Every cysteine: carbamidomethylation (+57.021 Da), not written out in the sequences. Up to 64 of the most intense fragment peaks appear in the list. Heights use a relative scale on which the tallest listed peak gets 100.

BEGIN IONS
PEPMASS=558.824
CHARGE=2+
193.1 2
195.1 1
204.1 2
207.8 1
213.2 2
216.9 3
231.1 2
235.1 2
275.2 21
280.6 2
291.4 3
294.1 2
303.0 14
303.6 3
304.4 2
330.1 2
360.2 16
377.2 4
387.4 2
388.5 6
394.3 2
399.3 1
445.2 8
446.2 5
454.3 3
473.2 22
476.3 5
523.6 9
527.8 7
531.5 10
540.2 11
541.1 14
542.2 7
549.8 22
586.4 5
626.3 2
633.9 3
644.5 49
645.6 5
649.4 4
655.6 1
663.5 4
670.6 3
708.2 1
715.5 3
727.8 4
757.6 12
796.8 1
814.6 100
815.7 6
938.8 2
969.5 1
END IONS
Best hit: [+26.0157]-YLGLLENLR
ID confidence: 90%
Theoretical neutral mass: 1115.6339 Da; Backbone bonds with an ion: 5 of 8; From protein: Unconventional myosin-Ic (MYO1C, O00159); Observed mass: 1115.633 Da
Annotated peaks: {"531.5": "y4", "644.5": "y5", "757.6": "y6", "814.6": "y7", "303.0": "b2", "360.2": "b3", "473.2": "b4", "586.4": "b5", "715.5": "b6", "275.2": "a2", "549.8": "precursor-18^2+", "645.6": "y5 13C", "815.7": "y7 13C"}

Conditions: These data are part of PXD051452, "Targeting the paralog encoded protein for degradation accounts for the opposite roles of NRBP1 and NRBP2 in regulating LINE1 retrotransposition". organism=Homo sapiens. The sample: strain: MCF-7; material: cells; extract: immunoprecipitate, in-gel trypsin digest. Enzyme: trypsin. MS2 resolution: low (0.5 m/z tolerance).